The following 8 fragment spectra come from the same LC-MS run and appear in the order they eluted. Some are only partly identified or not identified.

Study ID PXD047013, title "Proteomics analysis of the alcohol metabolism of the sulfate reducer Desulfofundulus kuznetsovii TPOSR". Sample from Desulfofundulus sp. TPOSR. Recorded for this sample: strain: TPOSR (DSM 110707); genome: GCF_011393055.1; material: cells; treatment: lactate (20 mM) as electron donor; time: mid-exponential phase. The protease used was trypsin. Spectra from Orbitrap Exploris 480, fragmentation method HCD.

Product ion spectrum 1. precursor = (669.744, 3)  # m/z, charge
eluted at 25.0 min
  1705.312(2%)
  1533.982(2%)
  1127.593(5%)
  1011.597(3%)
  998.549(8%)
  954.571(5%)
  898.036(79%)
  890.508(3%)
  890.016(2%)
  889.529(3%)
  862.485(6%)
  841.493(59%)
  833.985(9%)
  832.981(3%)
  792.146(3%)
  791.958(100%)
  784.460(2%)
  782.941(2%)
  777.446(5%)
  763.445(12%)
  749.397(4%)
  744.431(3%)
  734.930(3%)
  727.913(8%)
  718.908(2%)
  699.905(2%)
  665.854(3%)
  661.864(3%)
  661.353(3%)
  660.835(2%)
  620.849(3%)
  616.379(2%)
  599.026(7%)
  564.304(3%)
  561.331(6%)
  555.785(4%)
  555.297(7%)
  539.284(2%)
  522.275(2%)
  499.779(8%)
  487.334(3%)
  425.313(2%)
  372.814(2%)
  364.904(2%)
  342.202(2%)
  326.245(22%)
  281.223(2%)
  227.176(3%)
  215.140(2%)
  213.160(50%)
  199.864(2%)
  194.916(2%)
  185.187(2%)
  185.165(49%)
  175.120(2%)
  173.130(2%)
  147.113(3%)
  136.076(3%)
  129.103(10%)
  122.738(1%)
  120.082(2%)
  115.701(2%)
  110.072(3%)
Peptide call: VILVGGSTRIPAVQEAIRK 50% or VLLVGGSTRIPAVQEAIRK 50%
Mass alone cannot separate the I and L versions.
Peak labels, assuming the first: 791.958 = y15++, 898.036 = y17++, 841.493 = y16++, 213.160 = b2+, 185.165 = a2+, 326.245 = b3+, 763.445 = y14++, 129.103 = y1-H2O+, 599.026 = y17+++, 561.331 = y16+++, 954.571 = y18++, 147.113 = y1+, 227.176 = internal IL, 1011.597 = y9+, 734.930 = y13++, 889.529 = y17-NH3++, 744.431 = y6+, 487.334 = y4+, 832.981 = y16-NH3++, 616.379 = y5+, 425.313 = b4+

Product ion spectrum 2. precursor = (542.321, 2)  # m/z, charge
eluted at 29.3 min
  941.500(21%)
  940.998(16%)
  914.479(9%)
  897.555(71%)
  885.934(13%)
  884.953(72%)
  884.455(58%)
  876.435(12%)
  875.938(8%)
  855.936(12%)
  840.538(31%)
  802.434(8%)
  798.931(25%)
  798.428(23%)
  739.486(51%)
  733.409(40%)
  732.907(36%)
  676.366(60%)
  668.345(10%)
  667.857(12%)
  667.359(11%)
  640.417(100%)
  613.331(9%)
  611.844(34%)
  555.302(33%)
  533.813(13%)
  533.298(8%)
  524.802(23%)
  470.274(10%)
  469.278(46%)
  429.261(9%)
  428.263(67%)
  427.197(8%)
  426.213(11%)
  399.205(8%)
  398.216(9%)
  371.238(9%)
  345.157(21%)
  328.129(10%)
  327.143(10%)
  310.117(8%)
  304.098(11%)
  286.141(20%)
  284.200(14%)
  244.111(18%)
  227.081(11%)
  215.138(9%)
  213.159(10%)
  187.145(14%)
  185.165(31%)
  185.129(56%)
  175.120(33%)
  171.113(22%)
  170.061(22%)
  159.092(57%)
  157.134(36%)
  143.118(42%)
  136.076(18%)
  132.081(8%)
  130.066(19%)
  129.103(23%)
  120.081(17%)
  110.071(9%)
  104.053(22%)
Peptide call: WGTVVLGPVR 99%
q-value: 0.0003 | Order taken from the database: V5-L6, P8-V9
Peak labels: 640.417 = y6+, 897.555 = y9+, 428.263 = y4+, 159.092 = imm W, 739.486 = y7+, 175.120 = y1+, 840.538 = y8+, 345.157 = b3+, 244.111 = b2+, 533.813 = parent-NH3++, 426.213 = b4-H2O+, 327.143 = b3-H2O+, 371.238 = y3+

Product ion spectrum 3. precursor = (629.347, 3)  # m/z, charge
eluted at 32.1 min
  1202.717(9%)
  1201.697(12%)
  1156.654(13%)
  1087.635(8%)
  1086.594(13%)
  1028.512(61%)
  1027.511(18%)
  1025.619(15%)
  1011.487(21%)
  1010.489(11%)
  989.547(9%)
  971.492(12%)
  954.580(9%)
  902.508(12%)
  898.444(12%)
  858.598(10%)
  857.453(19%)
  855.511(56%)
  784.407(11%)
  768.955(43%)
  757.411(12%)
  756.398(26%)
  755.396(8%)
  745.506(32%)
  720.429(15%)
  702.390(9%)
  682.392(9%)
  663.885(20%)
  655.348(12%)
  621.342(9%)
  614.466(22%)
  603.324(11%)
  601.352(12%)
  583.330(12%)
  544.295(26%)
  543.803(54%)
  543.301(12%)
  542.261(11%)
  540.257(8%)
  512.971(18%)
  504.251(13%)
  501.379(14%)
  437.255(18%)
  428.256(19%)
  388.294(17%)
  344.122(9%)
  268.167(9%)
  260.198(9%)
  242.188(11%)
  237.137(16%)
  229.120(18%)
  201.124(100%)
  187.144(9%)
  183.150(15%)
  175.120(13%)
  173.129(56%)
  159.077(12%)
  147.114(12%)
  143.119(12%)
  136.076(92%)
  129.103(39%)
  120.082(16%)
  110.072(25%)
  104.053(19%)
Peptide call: DAYPLGLMAVPEKQVVR 99%
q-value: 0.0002 | Order taken from the database: D1-Y3, G6-L7, P11-V16
Peak labels: 136.076 = imm Y, 855.511 = y7+, 768.955 = y14++, 663.885 = y12++, 428.256 = y7++, 104.053 = imm M, 512.971 = y14+++, 1025.619 = y9+, 720.429 = y13++, 175.120 = y1+, 1156.654 = y10+, 583.330 = internal PLGLMA, 159.077 = a2+, 542.261 = b5-H2O+, 268.167 = internal PLG, 954.580 = y8+
Probable co-eluting peptide: SIVHPSYNSNTLNNDIMLIKLK, 4+, precursor 629.34. Ions: 147.114 = y1+, 201.124 = b2+, 260.198 = y2+, 388.294 = y3+, 437.255 = b4+, 501.379 = y4+, 614.466 = y5+, 621.342 = b6+, 745.506 = y6+, 784.407 = b7+, 898.444 = b8+

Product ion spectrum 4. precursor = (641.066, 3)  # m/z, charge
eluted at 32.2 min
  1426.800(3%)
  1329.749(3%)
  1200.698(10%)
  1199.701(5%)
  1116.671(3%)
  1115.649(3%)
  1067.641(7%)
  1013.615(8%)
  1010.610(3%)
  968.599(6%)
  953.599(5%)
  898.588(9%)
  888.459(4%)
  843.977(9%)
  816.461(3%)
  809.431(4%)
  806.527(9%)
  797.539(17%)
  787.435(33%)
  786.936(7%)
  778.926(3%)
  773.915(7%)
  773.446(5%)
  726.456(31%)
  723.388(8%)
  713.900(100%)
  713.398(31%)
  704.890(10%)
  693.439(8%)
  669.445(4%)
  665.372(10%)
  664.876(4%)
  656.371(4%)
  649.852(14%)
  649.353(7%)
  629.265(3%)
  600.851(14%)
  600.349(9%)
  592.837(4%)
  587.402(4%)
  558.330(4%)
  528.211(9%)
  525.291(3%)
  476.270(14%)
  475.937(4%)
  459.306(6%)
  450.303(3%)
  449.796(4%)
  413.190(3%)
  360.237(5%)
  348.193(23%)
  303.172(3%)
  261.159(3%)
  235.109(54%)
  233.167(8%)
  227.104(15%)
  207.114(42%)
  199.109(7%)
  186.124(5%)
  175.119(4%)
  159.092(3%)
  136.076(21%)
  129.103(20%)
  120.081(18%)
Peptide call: AVRPLVGIFGGKPELLVR 90%
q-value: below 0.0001 | Order taken from the database: A1-G7, P13-V17
Peak labels: 726.456 = y6+, 120.081 = imm F, 806.527 = b8+, 693.439 = b7+, 1067.641 = b11+, 968.599 = y9+, 953.599 = b9+, 175.119 = y1+, 558.330 = y10++, 1115.649 = y10+, 1010.610 = b10+
Probable co-eluting peptide: AYLFPEWDTPIKVGRK, 3+, precursor 640.69. Ions: 235.109 = b2+, 348.193 = b3+, 360.237 = y3+, 459.306 = y4+, 587.402 = y5+, 797.539 = y7+, 898.588 = y8+, 1013.615 = y9+

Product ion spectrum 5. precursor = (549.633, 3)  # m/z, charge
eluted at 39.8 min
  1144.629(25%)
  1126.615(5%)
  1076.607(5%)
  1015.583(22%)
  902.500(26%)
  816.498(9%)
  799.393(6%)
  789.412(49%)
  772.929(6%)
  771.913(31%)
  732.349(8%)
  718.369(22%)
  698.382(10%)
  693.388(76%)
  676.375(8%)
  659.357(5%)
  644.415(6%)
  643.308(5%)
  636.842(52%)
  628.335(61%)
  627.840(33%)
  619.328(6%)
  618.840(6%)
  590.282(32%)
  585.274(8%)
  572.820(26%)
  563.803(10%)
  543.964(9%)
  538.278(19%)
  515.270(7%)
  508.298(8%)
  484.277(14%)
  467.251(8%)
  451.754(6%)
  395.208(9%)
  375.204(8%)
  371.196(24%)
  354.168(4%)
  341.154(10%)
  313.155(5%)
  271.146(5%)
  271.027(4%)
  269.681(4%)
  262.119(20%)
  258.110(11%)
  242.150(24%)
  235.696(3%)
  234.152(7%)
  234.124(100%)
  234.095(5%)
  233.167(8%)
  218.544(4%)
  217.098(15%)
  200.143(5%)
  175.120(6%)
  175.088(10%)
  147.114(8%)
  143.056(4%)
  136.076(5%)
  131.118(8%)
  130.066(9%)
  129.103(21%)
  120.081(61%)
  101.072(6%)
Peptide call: NFLQELIAKGEQEK 99%
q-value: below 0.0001 | Order taken from the database: N1-F2, G10-E13
Peak labels: 234.124 = a2+, 693.388 = y12++, 628.335 = y11-NH3++, 120.081 = imm F, 636.842 = y11++, 789.412 = y7+, 627.840 = y11-H2O++, 590.282 = y5+, 902.500 = y8+, 572.820 = y10++, 1144.629 = y10+, 242.150 = internal LQ, 371.196 = internal LQE, 1015.583 = y9+, 718.369 = y6+, 129.103 = y1-H2O+, 262.119 = b2+, 484.277 = internal LQEL, 258.110 = internal QE, 563.803 = y10-H2O++, 395.208 = y7++, 130.066 = y2-NH3++, 543.964 = parent-NH3+++, 508.298 = y9++, 375.204 = b3+, 147.114 = y1+, 451.754 = y8++, 101.072 = imm Q, 1126.615 = y10-H2O+

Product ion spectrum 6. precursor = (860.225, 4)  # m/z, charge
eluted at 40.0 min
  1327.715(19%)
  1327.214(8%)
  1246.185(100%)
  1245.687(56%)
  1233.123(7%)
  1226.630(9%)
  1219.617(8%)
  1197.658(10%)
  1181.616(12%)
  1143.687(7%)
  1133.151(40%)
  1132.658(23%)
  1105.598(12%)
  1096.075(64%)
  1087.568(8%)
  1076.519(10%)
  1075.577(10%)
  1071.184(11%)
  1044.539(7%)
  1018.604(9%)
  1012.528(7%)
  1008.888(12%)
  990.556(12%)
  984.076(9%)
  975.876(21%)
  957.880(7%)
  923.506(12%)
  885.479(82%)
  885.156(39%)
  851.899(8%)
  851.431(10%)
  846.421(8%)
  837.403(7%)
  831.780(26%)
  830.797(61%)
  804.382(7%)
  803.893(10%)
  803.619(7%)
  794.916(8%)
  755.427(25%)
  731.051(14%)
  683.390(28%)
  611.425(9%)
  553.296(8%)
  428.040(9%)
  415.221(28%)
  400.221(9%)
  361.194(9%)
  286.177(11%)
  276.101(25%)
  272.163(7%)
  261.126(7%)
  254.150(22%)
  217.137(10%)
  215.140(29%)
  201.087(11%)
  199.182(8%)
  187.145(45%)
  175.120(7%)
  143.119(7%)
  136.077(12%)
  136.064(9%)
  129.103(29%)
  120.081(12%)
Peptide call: TIAEVGTLYPEPMAEAQKRLDSLIKPPGSLGR 90%
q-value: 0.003 | Order taken from the database: T1-I2, V5-L8, P10-E11, P12-K25, P26-G31
Peak labels: 1246.185 = y23++ isotope, 830.797 = y23+++, 1245.687 = y23++, 187.145 = a2+, 885.156 = y24+++, 215.140 = b2+, 683.390 = y7+, 415.221 = b4+, 755.427 = y21+++, 254.150 = internal GTL-H2O, 1327.715 = y24++ isotope, 136.077 = imm Y, 286.177 = b3+, 553.296 = b6-H2O+, 1327.214 = y24++, 272.163 = internal GTL, 175.120 = y1+

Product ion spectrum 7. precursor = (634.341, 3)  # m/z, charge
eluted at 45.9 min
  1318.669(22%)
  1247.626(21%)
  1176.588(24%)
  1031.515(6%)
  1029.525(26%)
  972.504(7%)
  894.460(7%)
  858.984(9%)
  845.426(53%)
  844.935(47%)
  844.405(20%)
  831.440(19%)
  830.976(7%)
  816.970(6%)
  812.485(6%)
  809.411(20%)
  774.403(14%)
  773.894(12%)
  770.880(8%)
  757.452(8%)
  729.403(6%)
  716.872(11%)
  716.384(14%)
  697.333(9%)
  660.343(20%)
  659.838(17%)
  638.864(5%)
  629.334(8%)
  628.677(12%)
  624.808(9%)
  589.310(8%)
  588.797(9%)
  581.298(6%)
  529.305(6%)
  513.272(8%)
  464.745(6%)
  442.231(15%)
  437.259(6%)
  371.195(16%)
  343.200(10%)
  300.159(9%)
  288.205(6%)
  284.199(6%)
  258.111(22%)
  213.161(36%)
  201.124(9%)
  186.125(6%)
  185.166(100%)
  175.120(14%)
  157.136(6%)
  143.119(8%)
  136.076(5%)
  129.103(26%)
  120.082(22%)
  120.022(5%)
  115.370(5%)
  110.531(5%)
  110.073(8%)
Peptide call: LVAADIAAFGKFMEVYR 99%
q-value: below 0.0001 | Order taken from the database: M13-E14, V15-Y16
Peak labels: 185.166 = a2+, 844.935 = y15++, 213.161 = b2+, 1029.525 = y8+, 1176.588 = y9+, 258.111 = internal AAD, 120.082 = imm F, 1318.669 = y11+, 1247.626 = y10+, 844.405 = y6+, 809.411 = y14++, 660.343 = y11++ isotope, 659.838 = y11++, 371.195 = internal AADI, 774.403 = y13++ isotope, 716.384 = y12++, 175.120 = y1+, 773.894 = y13++, 588.797 = y9++, 697.333 = y5+, 300.159 = internal ADI, 894.460 = y16++, 972.504 = y7+, 529.305 = b11++, 437.259 = y3+, 284.199 = b3+, 186.125 = internal GK, 136.076 = imm Y

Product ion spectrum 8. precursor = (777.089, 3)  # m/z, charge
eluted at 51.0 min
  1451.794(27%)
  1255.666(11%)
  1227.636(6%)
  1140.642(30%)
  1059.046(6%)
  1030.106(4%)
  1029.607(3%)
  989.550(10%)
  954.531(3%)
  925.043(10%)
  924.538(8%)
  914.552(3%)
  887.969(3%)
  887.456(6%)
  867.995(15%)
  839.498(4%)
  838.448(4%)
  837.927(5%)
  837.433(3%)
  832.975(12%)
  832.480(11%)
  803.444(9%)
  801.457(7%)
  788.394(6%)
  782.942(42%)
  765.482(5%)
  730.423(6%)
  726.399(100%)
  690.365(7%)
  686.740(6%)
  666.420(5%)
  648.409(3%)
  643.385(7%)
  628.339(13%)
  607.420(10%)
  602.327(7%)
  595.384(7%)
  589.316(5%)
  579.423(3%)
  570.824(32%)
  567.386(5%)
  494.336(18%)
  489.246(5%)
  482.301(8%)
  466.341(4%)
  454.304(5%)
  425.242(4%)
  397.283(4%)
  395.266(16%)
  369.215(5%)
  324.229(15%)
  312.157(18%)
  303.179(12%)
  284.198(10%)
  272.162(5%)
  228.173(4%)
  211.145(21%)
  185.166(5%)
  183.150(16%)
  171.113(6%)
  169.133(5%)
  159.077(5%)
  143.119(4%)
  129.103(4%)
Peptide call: VPGYILPVDTDGISVLTGWAAGK 90%
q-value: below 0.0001 | Order taken from the database: V1-L6, P7-V8, T10-G12, S14-V15, G18-K23
Peak labels: 989.550 = y10+, 803.444 = y8+, 690.365 = y7+, 643.385 = b6+, 1227.636 = b12+, 589.316 = y6+, 169.133 = a2+, 129.103 = y1-H2O+, 839.498 = b8+, 954.531 = b9+